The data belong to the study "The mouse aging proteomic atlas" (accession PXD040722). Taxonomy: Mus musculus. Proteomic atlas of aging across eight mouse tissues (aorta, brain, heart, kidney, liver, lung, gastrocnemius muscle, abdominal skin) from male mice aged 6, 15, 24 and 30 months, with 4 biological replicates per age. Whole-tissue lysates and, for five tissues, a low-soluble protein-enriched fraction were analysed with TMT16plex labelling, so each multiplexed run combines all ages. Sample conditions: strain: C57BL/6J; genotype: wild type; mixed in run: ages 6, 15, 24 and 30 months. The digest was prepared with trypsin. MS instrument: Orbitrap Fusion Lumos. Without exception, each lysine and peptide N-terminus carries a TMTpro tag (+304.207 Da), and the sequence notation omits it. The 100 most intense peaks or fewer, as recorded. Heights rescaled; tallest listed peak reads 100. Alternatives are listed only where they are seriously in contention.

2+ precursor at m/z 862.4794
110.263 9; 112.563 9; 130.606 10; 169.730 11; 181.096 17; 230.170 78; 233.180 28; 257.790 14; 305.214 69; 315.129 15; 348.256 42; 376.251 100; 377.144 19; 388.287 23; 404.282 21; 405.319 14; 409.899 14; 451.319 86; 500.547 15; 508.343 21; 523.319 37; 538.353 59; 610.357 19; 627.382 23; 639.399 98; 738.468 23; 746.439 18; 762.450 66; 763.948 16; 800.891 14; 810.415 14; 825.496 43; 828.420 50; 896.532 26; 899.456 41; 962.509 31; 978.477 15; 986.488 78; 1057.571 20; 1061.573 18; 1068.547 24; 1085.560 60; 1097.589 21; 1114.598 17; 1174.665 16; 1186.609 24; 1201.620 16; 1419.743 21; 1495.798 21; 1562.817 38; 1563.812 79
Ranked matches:
- AFSW(diox)ASVTSK (confidence 0.90)
Formula: C66[13C]14H124N14[15N]4O23
Precursor mass error: +0.3 ppm
Organism: Mus musculus
Residues the ladder does not order: none
Peak assignments: 376.251 -> b1, 639.399 -> y3, 451.319 -> y1, 986.488 -> b6, 305.214 -> intact tag, 1085.560 -> b7, 538.353 -> y2, 828.420 -> b4, 825.496 -> y5, 348.256 -> a1, 899.456 -> b5, 523.319 -> b2, 896.532 -> y6, 1186.609 -> b8, 738.468 -> y4, 1097.589 -> y7-NH3, 377.144 -> internal SW(diox)A, 610.357 -> b3, 1114.598 -> y7, 810.415 -> b4-H2O